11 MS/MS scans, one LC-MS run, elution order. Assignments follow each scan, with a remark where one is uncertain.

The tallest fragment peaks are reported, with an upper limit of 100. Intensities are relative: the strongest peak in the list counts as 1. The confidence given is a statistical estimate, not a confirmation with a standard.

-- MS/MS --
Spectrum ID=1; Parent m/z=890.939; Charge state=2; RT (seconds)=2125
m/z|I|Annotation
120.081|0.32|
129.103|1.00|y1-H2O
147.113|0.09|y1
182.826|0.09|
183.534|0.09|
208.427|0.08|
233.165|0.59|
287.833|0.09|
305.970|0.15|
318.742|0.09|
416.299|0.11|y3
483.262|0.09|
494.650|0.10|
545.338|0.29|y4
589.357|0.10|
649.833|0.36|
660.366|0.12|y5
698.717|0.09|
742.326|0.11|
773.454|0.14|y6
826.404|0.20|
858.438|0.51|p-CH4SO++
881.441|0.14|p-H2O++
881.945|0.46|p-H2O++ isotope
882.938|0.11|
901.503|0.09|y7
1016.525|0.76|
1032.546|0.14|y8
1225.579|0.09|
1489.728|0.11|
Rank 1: VKDEM(ox)EMQLDELRK via the M+1 peak, probability 0.98
Modified residues: oxidation on M5 | Calculated mass: 1778.8543 Da | Cleavages seen: 7 of 13 | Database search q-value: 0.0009 | Protein's organism: Clostridioides difficile

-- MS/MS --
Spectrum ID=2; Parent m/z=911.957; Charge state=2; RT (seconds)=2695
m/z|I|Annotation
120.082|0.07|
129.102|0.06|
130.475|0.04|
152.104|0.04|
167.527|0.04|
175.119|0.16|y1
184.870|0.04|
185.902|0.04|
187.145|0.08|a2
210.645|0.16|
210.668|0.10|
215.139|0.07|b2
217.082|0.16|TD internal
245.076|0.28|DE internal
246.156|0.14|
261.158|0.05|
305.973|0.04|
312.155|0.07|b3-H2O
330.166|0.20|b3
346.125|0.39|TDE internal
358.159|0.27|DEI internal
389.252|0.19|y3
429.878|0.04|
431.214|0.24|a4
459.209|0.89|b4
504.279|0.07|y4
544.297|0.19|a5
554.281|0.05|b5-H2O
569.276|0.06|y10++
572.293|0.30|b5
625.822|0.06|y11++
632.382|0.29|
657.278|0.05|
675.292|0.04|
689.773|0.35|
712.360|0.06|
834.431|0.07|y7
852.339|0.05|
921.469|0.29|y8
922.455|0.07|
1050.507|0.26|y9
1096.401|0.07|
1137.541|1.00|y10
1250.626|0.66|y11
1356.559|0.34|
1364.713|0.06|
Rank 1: ITDEIISESSDKDITR via the M+1 peak, probability 0.99
Modified residues: none | Calculated mass: 1820.9004 Da | Cleavages seen: 11 of 15 | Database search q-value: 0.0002 | Protein's organism: Clostridioides difficile

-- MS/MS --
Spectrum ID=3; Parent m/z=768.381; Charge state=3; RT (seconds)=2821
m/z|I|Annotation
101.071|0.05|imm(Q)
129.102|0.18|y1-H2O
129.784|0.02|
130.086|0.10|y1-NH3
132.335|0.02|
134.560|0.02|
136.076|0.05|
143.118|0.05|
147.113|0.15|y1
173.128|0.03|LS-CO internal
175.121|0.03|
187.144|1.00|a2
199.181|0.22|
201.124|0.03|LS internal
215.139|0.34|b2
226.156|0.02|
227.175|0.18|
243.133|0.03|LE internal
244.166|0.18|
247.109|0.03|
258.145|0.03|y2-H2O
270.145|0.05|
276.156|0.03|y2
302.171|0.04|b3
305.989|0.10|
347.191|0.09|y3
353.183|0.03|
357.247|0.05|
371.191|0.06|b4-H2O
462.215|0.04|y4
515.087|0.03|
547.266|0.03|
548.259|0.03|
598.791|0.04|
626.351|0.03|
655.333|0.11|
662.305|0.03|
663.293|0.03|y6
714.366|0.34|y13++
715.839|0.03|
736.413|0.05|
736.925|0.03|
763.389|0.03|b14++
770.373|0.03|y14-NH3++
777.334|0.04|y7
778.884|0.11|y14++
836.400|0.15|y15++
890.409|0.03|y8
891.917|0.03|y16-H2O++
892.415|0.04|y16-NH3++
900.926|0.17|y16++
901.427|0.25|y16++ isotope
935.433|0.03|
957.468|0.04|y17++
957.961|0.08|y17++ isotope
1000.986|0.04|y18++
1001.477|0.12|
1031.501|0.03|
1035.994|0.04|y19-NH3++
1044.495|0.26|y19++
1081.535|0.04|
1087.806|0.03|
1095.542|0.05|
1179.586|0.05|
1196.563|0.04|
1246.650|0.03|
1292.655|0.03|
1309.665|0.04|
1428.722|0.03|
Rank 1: TLSSLEDEPGRVQINSNDAEK via the M+1 peak, probability 0.99
Modified residues: none | Calculated mass: 2301.1084 Da | Cleavages seen: 14 of 20 | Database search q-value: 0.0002 | Protein's organism: Clostridioides difficile

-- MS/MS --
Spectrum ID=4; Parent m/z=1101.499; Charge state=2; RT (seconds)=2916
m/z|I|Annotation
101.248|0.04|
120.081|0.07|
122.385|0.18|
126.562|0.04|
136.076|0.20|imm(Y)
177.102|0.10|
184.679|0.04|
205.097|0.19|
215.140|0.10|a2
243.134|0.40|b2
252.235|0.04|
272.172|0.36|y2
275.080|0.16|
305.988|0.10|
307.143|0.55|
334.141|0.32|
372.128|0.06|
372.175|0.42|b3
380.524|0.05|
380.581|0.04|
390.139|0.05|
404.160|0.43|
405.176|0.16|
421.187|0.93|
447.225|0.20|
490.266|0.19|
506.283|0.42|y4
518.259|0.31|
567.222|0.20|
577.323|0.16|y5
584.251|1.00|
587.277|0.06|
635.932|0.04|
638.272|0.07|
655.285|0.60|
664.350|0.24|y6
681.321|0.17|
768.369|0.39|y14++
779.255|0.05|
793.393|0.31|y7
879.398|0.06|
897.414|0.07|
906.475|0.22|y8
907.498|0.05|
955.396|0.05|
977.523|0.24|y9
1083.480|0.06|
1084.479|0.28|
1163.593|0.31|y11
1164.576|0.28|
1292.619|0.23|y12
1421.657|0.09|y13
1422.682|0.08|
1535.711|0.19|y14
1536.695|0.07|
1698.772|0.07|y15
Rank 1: IEEMYNEEGEAIESAPHPR via the M+1 peak, probability 0.99
Modified residues: none | Calculated mass: 2199.9743 Da | Cleavages seen: 14 of 18 | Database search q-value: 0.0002 | Protein's organism: Clostridioides difficile

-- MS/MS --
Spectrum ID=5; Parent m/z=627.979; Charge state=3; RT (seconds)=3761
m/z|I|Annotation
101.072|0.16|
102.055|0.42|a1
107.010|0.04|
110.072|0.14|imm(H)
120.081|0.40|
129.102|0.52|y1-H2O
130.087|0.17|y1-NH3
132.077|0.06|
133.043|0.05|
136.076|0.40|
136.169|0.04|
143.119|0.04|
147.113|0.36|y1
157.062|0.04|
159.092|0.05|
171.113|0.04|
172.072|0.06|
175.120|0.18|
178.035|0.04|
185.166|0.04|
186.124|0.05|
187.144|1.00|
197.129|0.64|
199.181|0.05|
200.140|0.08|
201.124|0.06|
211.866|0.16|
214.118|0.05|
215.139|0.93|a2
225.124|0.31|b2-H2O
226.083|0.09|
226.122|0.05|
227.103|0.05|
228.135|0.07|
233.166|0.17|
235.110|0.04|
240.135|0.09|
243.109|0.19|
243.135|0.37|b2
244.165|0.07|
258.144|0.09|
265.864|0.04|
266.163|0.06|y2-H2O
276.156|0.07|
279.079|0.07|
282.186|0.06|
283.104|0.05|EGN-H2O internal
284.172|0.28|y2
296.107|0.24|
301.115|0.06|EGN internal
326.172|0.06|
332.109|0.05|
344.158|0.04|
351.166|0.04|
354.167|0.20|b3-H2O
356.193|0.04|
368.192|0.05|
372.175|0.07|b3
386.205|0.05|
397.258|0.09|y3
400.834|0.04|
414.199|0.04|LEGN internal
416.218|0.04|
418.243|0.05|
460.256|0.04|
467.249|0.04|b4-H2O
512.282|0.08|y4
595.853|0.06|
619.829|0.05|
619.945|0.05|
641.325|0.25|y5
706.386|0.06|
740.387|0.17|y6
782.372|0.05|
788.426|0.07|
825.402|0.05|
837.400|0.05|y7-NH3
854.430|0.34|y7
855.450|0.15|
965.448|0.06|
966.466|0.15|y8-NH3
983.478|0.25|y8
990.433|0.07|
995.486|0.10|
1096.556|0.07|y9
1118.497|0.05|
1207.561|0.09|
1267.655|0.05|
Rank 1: ELELEGNIENVEDIHK via the M+1 peak, probability 0.98
Modified residues: none | Calculated mass: 1879.9163 Da | Cleavages seen: 11 of 15 | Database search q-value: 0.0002 | Protein's organism: Clostridioides difficile

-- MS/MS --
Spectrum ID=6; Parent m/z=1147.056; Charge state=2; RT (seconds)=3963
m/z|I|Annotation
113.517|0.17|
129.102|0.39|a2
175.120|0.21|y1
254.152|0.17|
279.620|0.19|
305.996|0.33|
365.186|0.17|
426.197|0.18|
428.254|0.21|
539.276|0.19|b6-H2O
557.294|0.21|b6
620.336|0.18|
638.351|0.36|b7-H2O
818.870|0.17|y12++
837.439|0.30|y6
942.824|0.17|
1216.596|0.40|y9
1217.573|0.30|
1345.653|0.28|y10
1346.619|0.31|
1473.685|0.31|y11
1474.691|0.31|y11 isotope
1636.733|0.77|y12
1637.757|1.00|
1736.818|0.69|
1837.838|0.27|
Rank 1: GVEGLTVYQETYDEEIYKR via the M+1 peak, probability 0.90
Modified residues: none | Calculated mass: 2291.0958 Da | Cleavages seen: 7 of 18 | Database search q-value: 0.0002

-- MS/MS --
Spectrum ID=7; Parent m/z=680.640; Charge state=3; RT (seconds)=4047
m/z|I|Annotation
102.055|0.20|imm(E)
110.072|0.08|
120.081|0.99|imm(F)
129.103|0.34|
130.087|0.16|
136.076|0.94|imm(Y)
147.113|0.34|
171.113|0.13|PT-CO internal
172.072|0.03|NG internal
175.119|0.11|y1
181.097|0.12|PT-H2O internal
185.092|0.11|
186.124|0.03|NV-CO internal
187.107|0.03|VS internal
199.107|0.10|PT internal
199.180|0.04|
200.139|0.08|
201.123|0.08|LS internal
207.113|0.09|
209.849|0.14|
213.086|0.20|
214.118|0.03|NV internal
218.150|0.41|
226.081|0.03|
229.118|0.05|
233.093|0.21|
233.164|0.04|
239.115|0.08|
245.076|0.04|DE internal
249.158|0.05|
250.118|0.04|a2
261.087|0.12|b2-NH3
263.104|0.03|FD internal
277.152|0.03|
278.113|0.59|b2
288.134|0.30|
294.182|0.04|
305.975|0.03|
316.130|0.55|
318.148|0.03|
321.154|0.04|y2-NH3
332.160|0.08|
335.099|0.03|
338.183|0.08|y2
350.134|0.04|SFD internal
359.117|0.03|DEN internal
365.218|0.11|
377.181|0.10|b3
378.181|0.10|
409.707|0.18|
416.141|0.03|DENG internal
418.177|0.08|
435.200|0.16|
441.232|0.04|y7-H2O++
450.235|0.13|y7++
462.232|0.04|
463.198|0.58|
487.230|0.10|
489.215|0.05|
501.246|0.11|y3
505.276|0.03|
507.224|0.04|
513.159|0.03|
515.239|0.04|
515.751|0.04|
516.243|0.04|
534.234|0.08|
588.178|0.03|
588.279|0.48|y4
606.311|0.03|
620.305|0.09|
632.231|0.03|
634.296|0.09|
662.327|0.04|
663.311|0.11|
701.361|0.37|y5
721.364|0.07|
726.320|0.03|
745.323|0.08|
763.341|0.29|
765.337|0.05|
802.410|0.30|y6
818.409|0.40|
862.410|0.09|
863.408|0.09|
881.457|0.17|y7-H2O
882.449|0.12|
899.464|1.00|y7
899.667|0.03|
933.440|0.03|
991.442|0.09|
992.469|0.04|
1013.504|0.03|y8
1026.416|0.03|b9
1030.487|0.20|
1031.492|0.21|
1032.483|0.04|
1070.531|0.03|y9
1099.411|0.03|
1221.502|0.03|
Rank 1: YNVSFDENGNPTLSYYR via the M+1 peak, probability 0.65 or YNVSFDEN(deam)GNPTLSYYR, probability 0.35
Protein's organism: Clostridioides difficile

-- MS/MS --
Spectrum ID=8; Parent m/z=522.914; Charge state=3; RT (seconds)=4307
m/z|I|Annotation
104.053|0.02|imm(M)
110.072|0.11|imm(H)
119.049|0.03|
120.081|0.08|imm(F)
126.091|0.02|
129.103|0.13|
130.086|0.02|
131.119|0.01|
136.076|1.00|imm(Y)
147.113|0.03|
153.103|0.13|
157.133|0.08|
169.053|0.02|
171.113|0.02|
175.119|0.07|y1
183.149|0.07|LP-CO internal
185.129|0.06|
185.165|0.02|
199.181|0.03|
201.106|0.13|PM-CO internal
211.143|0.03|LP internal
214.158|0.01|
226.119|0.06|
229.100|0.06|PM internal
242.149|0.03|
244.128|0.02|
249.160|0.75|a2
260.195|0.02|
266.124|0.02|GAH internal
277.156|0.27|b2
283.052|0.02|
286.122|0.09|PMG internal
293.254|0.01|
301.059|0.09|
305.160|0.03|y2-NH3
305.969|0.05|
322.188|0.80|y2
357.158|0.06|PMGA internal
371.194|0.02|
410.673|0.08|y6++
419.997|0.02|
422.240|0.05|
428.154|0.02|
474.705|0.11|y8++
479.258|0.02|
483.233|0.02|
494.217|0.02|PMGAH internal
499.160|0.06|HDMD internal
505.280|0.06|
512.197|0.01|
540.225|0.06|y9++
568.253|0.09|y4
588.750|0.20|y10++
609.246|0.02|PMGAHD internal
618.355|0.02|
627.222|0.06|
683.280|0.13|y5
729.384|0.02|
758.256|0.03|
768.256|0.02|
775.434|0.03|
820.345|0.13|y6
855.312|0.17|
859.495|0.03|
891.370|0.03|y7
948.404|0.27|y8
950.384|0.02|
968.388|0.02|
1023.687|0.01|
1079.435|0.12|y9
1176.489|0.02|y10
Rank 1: YLLPMGAHDMDFR via the M+1 peak, probability 0.99
Modified residues: none | Calculated mass: 1564.7167 Da | Cleavages seen: 10 of 12 | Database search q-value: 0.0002 | Protein's organism: Clostridioides difficile

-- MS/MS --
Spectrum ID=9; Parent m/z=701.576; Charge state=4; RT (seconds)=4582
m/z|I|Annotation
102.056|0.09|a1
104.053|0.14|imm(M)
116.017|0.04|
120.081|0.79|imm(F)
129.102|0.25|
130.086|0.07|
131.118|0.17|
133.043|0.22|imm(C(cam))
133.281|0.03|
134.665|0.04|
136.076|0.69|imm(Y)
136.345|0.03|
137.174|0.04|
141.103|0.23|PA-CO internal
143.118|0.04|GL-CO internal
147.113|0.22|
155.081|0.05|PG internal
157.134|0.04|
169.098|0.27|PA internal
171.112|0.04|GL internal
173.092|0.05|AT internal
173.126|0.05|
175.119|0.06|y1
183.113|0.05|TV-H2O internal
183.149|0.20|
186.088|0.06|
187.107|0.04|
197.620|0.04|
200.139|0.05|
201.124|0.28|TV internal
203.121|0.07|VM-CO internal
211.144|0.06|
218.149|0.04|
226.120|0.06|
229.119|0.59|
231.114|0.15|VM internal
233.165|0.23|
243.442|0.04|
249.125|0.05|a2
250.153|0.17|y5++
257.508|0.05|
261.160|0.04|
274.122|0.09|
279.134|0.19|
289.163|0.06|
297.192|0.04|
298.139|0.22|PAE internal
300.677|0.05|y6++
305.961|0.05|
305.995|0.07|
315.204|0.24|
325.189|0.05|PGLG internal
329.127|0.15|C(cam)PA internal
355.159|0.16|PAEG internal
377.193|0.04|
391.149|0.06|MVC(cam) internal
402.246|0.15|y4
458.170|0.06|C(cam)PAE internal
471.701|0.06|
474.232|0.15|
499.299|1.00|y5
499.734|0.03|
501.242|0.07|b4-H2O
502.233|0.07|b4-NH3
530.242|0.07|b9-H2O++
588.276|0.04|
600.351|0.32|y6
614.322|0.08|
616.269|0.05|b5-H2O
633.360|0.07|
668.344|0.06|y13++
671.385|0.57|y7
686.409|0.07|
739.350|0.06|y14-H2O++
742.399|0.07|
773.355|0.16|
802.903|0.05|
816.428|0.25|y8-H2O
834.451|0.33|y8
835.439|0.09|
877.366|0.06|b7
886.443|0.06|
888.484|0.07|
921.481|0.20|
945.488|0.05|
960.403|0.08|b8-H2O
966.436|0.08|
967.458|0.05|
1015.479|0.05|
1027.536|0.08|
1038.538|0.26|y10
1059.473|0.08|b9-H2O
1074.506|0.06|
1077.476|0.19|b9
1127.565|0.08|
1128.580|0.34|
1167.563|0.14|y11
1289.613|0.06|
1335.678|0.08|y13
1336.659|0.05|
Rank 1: EFNKDNETVMVC(cam)PAEGFYATPGLGR via the M+1 peak, probability 0.90
Modified residues: carbamidomethylation on C12 | Calculated mass: 2801.2789 Da | Cleavages seen: 11 of 24 | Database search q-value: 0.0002 | Protein's organism: Clostridioides difficile

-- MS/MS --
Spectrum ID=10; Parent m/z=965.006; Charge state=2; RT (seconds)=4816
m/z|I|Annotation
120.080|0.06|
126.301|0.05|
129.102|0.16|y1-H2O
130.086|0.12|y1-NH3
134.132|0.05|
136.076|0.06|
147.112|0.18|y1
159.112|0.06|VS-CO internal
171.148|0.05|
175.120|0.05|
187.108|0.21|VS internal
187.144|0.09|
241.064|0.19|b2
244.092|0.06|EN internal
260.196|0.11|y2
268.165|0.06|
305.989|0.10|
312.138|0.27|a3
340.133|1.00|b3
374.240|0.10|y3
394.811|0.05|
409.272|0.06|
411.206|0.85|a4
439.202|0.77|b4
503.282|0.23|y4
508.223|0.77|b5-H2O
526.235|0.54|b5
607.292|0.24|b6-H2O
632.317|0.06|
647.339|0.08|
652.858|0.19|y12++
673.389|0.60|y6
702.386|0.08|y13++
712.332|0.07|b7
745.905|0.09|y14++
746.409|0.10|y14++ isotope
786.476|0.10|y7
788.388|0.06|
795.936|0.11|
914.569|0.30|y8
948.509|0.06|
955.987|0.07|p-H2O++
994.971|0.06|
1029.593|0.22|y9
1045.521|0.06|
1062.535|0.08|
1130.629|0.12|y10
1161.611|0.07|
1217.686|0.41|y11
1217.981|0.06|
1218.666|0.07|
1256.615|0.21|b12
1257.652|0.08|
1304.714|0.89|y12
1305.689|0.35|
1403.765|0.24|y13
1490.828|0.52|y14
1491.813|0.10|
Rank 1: C(pyrocam)PVVSVSSTDKIGIENLK, probability 0.75 or another sequence or form, probability 0.25

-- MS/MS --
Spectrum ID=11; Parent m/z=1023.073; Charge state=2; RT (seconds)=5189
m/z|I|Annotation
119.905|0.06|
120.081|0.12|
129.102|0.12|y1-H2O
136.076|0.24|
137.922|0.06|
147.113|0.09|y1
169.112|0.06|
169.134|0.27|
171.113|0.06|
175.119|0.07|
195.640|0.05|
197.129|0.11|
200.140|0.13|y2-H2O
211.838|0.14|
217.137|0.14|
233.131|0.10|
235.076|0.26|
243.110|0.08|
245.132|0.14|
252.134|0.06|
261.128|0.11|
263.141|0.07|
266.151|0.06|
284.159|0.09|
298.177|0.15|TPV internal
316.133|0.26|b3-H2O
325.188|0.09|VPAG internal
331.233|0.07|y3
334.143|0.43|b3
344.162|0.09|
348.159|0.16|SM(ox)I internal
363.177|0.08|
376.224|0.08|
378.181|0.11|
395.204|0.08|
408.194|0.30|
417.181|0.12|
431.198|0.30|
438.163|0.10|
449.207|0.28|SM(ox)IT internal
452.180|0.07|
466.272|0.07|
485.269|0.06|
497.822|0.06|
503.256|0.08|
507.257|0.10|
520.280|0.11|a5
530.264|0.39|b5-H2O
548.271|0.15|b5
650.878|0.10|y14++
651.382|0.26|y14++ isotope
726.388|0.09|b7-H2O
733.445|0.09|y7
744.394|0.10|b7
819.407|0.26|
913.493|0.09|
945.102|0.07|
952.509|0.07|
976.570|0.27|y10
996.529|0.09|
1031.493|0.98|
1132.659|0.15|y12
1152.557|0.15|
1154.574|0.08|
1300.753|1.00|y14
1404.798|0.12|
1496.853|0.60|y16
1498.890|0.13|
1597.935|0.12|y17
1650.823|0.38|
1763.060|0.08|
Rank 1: VSM(ox)ITPVPAGVGSVTTSILAK via the M+1 peak, probability 0.90
Modified residues: oxidation on M3 | Calculated mass: 2043.1286 Da | Cleavages seen: 9 of 20 | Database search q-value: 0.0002 | Protein's organism: Clostridioides difficile

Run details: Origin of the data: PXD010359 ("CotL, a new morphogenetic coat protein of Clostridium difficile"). The material is from Clostridioides difficile 630. The sample: strain: 630; material: spores; extract: total spore proteins, urea 8 M. Proteolytic enzyme: trypsin. Spectra were acquired by HCD fragmentation; the instrument was Q Exactive HF.